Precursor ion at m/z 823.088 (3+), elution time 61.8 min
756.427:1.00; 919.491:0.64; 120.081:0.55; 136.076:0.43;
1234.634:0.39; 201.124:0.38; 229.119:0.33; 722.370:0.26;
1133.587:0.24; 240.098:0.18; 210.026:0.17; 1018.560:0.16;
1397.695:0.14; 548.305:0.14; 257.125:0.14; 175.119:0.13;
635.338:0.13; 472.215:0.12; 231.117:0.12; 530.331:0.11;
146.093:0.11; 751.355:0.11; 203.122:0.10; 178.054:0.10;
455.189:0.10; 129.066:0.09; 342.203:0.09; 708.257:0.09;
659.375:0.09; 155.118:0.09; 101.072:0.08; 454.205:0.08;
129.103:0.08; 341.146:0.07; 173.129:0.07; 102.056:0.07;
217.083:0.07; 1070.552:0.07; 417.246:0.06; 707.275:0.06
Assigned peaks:
y1: 175.119
y3: 417.246
y4: 530.331
y5: 659.375
y6: 756.427
y7: 919.491
y8: 1018.560
y9: 1133.587
y10: 1234.634
y11: 1397.695
internal DI-CO: 201.124
internal TD: 217.083
internal DI: 229.119
internal DII: 342.203
E immonium: 102.056
Y immonium: 136.076
Proposed peptides: {"[+43.0058]-MLRDIIREYTDVYPEIIER": "90%"}
Modifications: carbamylation on the N-terminus
Calculated mass: 2466.2577 Da
Species: Homo sapiens
Residues whose order the peaks leave open: M1-E8, I17-E18

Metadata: The sample originates from Homo sapiens. Conditions of this sample: strain: U2OS; material: cells; method: Q Exactive HF; fraction: F1. The data were collected using HCD fragmentation.